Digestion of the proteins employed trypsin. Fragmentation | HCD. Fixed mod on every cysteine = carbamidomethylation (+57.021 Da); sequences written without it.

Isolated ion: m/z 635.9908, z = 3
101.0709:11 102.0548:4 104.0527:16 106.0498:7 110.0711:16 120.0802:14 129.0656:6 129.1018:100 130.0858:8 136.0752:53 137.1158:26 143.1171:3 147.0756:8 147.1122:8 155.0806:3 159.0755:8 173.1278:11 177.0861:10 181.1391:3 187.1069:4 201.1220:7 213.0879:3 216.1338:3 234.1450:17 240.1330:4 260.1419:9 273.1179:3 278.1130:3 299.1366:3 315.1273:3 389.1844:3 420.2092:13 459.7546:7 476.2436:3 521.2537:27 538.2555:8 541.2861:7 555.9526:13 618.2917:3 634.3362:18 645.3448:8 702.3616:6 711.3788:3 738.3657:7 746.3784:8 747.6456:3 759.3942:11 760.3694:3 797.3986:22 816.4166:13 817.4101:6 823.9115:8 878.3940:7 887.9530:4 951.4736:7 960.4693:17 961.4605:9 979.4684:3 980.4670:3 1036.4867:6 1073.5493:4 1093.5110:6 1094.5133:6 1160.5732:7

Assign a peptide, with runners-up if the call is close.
{"MKETQKSIYYITGESK": "99%"}

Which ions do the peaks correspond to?
immonium Q 101.0709, immonium E 102.0548, immonium M 104.0527, y1-H2O 129.1018, y1-NH3 130.0858, immonium Y 136.0752, y1 147.1122, y2-H2O 216.1338, y2 234.1450, b2 260.1419, b3 389.1844, y4 420.2092, y5 521.2537, b5 618.2917, y6 634.3362, b6 746.3784, y13++ 759.3942, y7 797.3986, y14++ 823.9115, y15++ 887.9530, y8 960.4693, y9 1073.5493, y10 1160.5732

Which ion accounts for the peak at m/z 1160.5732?
The annotation at m/z 1160.5732 is y10, which stands for the last 10 residues (SIYYITGESK), charge 1+.